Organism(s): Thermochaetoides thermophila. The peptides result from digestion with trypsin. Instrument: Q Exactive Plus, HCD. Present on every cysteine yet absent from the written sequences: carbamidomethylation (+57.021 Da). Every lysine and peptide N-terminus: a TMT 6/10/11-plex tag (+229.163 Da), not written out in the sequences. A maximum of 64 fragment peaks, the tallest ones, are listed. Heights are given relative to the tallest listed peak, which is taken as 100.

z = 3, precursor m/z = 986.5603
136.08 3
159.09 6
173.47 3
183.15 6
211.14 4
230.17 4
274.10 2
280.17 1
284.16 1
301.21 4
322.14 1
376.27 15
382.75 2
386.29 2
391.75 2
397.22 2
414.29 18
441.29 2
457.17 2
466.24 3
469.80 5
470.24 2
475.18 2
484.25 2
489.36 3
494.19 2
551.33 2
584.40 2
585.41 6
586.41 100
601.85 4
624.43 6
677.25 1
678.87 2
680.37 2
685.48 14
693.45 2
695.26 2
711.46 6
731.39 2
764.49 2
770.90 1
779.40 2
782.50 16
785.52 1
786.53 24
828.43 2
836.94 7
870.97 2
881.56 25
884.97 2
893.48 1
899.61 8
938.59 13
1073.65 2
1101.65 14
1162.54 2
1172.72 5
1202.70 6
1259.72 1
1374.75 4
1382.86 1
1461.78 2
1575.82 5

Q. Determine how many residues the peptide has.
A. Number of residues: 24.

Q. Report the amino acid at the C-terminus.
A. That is lysine (K).

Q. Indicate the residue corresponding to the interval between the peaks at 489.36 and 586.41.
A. Delta = 97.05; match: proline (P) (residue mass 97.05).

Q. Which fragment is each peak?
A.
376.27 y1
489.36 y2
586.41 y3
685.48 y4
786.53 y5
899.61 y6
1172.72 y8
1382.86 y10
301.21 b1
414.29 b2
624.43 b4
711.46 b5
782.50 b6
881.56 b7
938.59 b8
1101.65 b9
1202.70 b10
1259.72 b11
1374.75 b12
1461.78 b13
1575.82 b14
693.45 b5-H2O
764.49 b6-H2O
386.29 a2
1073.65 a9
183.15 IP-CO internal
211.14 IP internal
274.10 TGD internal
322.14 GYT internal
397.22 PLW internal
484.25 PLWS internal
136.08 immonium Y
159.09 immonium W
230.17 tag ion

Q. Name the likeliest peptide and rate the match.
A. AIPLSAVGYTGDSNPLWSITVPLK
How sure: high